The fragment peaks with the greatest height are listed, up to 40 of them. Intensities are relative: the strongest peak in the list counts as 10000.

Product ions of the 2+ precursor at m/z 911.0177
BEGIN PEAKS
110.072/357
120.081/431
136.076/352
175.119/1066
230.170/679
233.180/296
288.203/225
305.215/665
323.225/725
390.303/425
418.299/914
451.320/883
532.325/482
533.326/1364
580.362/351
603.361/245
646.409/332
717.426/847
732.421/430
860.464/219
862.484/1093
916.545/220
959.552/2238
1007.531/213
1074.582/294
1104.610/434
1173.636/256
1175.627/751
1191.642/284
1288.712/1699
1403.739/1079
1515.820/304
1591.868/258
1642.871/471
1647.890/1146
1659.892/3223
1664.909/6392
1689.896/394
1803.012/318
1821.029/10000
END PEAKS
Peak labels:
175.119 y1 +R
288.203 y2 +L
717.426 y6
959.552 y8 +LE
1074.582 y9 +D
1175.627 y10 +T
1288.712 y11 +I
1403.739 y12 +D
418.299 b1 +(+304.21)-L
533.326 b2 +D
646.409 b3 +I
862.484 b5 +TD
1104.610 b7 +LE
1191.642 b8 +S
1173.636 b8-H2O
1515.820 b11-H2O
390.303 a1
1821.029 precursor
305.215 tag ion
What it could be: {"(+304.21)-LDITDLESIQTLR": "99%"}
Monoisotopic mass: 1820.0216 Da
Bond coverage: 9 of 12
From protein: carbonyl reductase (NADPH) (LOC103066276, A0A9F2N6T7)
Measured neutral mass: 1820.021 Da

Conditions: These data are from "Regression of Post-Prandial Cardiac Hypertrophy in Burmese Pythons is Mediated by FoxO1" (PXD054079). Species: Python bivittatus. Experimental condition: material: heart ventricle tissue; mixed: pooled feeding timepoints (TMT multiplex). Protease: trypsin. Instrument | Q Exactive HF-X. Charge deconvolution was applied to those fragments whose charge was readable.